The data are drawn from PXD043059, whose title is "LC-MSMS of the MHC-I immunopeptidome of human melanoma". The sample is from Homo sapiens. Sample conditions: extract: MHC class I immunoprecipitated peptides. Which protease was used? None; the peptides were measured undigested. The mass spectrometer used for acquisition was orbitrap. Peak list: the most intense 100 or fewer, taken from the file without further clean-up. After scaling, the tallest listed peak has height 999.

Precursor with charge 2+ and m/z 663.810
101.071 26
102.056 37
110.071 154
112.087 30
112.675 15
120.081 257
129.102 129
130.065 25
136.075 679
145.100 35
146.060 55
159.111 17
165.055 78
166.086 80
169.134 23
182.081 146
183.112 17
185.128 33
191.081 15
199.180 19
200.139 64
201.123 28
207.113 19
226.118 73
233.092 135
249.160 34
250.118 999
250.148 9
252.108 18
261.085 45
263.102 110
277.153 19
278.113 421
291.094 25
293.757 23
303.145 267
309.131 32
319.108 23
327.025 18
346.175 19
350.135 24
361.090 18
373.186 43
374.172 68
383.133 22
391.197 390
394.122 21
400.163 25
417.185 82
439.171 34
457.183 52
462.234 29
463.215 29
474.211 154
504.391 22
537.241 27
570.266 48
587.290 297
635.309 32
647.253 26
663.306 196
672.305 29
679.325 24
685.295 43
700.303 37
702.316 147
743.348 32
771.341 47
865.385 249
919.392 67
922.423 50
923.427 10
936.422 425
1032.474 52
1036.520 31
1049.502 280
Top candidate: NYLAYDIGNHF, 0.99
Modifications: none | Molecular formula: C62H83N15O18 | Residues the ladder does not order: N1-Y2
Identified fragments: 166.086 [y1], 303.145 [y2], 417.185 [y3], 474.211 [y4], 587.290 [y5], 702.316 [y6], 865.385 [y7], 936.422 [y8], 1049.502 [y9], 278.113 [b2], 391.197 [b3], 462.234 [b4], 400.163 [y3-NH3], 457.183 [y4-NH3], 570.266 [y5-NH3], 685.295 [y6-NH3], 919.392 [y8-NH3], 1032.474 [y9-NH3], 261.085 [b2-NH3], 373.186 [b3-H2O], 374.172 [b3-NH3], 250.118 [a2], 185.128 [LA internal], 249.160 [YL-CO internal], 252.108 [NH internal], 277.153 [YL internal], 309.131 [GNH internal], 350.135 [AYD internal], 463.215 [LAYD internal], 110.071 [imm H], 120.081 [imm F], 136.075 [imm Y]